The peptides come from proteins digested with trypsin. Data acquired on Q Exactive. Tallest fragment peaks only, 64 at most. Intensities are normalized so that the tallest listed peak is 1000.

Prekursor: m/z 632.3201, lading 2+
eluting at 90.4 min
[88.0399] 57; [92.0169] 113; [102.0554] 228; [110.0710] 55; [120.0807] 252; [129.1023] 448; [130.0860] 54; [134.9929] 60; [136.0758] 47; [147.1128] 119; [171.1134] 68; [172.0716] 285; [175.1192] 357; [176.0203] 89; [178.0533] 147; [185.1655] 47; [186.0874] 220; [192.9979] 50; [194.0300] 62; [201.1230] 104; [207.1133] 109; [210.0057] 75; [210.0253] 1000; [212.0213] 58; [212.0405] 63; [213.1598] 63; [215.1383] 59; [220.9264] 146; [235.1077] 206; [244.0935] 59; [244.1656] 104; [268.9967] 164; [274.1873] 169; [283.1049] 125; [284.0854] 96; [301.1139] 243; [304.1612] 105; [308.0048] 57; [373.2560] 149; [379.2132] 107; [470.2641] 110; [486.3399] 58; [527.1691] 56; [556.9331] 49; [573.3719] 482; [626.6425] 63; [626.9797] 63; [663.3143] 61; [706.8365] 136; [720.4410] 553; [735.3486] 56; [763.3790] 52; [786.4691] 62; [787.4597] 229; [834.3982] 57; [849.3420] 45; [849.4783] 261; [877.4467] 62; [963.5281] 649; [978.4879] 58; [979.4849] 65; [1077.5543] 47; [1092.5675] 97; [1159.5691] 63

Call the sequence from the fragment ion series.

In neutral form, the 2+ precursor at m/z 632.3201 has a mass of 1262.626 Da.

y series, read from the C-terminus, starting from water plus a proton (19.018):
y1 175.1192: +156.1014 = R
y2 274.1873: +99.0681 = V
y3 373.2560: +99.0687 = V
y4 486.3399: +113.0839 = L/I
y5 573.3719: +87.0320 = S
y6 720.4410: +147.0691 = F
y7 849.4783: +129.0373 = E
y8 963.5281: +114.0498 = N
y9 1092.5675: +129.0394 = E
Taking the last y ion from MH+ leaves 171.07 = perhaps G + N (order unknown)

Series: b; read from: N-terminus; start: a proton (1.007):
b2 172.0716: +171.0643 = perhaps G + N (order unknown)
b3 301.1139: +129.0423 = E

Combined: (171.0643 Da)ENEFSLVVR. These steps give only the mass of each gap. Any L could be I.

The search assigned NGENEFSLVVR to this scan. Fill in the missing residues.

NG weighs 171.064, for the gap of 171.0643.
The whole peptide comes to 1262.626 Da, against 1262.626 measured.

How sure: very high
Fragment ions: 102.0554 is imm E | 120.0807 is imm F | 172.0716 is b2 | 175.1192 is y1 | 185.1655 is internal-LV-CO | 201.1230 is internal-SL | 207.1133 is internal-FS-CO | 213.1598 is internal-LV | 235.1077 is internal-FS | 244.0935 is internal-EN | 274.1873 is y2 | 283.1049 is b3-H2O | 284.0854 is b3-NH3 | 301.1139 is b3 | 373.2560 is y3 | 486.3399 is y4 | 527.1691 is b5-NH3 | 573.3719 is y5 | 720.4410 is y6 | 849.4783 is y7 | 963.5281 is y8 | 1092.5675 is y9
Looks chimeric with: ANVTTLMLDER [z=2] - 186.0874 is b2 | 304.1612 is y2 | 663.3143 is y5 | 877.4467 is y7 | 978.4879 is y8 | 1077.5543 is y9